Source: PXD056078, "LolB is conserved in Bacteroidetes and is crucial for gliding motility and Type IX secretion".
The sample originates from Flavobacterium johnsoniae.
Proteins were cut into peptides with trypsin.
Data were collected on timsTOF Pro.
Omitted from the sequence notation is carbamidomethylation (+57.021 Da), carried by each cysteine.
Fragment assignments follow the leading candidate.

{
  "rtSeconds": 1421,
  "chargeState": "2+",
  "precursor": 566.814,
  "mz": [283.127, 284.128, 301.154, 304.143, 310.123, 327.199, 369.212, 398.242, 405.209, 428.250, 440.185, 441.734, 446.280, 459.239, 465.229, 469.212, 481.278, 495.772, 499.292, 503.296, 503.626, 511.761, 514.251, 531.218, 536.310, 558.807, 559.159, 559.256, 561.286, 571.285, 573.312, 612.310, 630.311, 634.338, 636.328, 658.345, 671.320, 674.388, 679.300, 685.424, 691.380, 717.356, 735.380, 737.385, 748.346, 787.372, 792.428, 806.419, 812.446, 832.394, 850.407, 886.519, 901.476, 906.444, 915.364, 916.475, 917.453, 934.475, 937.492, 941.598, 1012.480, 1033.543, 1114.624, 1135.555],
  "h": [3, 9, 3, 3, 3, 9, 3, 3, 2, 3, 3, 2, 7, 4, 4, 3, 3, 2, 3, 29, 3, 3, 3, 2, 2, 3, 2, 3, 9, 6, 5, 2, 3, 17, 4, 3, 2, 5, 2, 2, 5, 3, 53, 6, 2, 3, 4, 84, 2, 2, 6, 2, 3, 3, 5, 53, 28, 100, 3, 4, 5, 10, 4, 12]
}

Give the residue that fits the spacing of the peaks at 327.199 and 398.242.
Taking the difference yields 71.043, in agreement with alanine (A), residue mass 71.037.

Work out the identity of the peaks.
- y4, 446.280
- y5 +G, 503.296
- y6 +M, 634.338
- y7 +T, 735.380
- y8 +A, 806.419
- y9 +Q, 934.475
- y10 +V, 1033.543
- b3 +VVQ, 327.199
- b4 +A, 398.242
- b5 +T, 499.292
- y9-H2O, 916.475
- y9-NH3, 917.453
- b5-H2O, 481.278
- b6-H2O, 612.310
- internal-QAT, 301.154

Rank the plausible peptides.
VVQATMGSIAR (0.99)